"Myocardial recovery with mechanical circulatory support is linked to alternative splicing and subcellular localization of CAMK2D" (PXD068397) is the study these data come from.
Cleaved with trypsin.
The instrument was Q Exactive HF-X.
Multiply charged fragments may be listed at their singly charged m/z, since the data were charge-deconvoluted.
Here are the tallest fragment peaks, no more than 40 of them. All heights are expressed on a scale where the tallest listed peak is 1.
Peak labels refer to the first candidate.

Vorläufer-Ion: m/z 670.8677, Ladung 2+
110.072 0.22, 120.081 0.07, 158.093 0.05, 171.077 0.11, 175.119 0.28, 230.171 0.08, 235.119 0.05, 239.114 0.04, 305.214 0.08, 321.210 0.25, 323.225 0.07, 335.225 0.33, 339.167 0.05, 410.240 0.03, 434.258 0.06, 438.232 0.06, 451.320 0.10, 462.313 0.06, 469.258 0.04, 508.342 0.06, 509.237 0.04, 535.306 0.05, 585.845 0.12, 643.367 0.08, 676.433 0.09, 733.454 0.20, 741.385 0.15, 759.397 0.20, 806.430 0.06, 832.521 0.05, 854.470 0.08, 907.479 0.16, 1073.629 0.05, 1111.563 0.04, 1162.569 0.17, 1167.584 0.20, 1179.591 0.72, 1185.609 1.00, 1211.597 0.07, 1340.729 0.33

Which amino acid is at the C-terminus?
R, arginine.

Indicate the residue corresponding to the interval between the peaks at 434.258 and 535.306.
The spacing of 101.048 matches threonine (T), whose residue mass is 101.048.

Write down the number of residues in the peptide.
A total of 8 residues.

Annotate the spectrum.
175.119 [y1], 469.258 [y3], 806.430 [y6], 907.479 [y7], 434.258 [b1], 535.306 [b2], 759.397 [b4], 158.093 [y1-NH3], 741.385 [b4-H2O], 854.470 [b5-H2O], 1340.729 [p], 110.072 [H immonium], 120.081 [F immonium], 305.214 [intact tag]

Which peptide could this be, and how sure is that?
[TMTpro]-ETHSLFFR
Confidence in the match: high

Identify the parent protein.
Dolichyl-diphosphooligosaccharide--protein glycosyltransferase 48 kDa subunit (DDOST, P39656), residues 58 to 65.

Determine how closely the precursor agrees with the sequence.
Computed m/z 670.8677, giving -0.1 ppm error.

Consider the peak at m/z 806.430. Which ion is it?
It is y6 at m/z 806.430: the last 6 residues (HSLFFR), charge 1+.

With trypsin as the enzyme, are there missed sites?
Count: 0.